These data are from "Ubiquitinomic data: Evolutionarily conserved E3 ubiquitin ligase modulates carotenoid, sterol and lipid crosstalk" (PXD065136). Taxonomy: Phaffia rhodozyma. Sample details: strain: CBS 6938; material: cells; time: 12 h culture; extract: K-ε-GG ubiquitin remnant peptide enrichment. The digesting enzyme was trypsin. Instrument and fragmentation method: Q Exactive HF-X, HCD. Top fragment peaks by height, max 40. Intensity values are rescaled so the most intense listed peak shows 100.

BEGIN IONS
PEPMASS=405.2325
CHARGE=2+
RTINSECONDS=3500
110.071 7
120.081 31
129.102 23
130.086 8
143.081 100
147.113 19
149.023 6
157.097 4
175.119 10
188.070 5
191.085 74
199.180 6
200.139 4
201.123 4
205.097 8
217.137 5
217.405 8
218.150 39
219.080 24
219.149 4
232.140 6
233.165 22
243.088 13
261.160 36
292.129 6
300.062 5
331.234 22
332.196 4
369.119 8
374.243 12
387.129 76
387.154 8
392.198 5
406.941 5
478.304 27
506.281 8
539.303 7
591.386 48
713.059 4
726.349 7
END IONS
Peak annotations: 147.113 y1 +K, 218.150 y2 +A, 331.234 y3 +I, 478.304 y4 +F, 591.386 y5 +I, 219.080 b2 +SM, 129.102 y1-H2O, 130.086 y1-NH3, 200.139 y2-H2O, 201.123 y2-NH3, 191.085 a2, 233.165 internal-IF-CO, 261.160 internal-IF, 332.196 internal-FIA, 374.243 internal-IFI, 392.198 internal-MIF, 120.081 imm F
Interpretation: SMIFIAK
ID confidence: 0.99
Could also be: n/a
Modifications: none | Elemental formula: C38H64N8O9S | Calculated monoisotopic mass: 808.4517 Da | Mass error: -1.5 ppm | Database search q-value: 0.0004 | From protein: FACT complex subunit POB3 (A0A0F7SLV7) | Measured neutral mass: 808.450 Da